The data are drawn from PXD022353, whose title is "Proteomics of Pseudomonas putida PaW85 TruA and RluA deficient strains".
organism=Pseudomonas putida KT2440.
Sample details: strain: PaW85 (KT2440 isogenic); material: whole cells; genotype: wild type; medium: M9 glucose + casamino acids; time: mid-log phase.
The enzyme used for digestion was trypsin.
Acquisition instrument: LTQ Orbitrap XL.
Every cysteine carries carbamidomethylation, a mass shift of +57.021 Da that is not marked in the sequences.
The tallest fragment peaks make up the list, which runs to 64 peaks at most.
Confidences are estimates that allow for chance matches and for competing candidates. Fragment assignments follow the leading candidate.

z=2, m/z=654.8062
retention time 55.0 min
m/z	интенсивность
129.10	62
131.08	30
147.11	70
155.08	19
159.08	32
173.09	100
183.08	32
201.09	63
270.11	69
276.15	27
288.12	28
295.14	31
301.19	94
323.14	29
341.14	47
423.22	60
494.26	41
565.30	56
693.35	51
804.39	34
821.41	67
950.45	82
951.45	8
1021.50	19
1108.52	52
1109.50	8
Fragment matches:
  129.10 y1-H2O+
  131.08 internal AS-CO
  147.11 y1+
  159.08 internal AS
  173.09 a2+
  183.08 b2-H2O+
  201.09 b2+
  270.11 b3-H2O+
  276.15 y2+
  288.12 b3+
  341.14 b4-H2O+
  423.22 y3+
  494.26 y4+
  565.30 y5+
  693.35 y6+
  804.39 y7-NH3+
  821.41 y7+
  950.45 y8+
  1021.50 y9+
  1108.52 y10+
Call: EASAEQQAAFEK
Match confidence: very high, 99%
Close rivals: none
Modifications: none
Theoretical neutral mass: 1307.5994 Da
Error: -1.2 ppm
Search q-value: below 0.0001
Protein: SMc04008-like domain-containing protein (PP_4633, Q88E35)
Location: 82-93
Species: Pseudomonas putida
Neutral mass: 1307.598 Da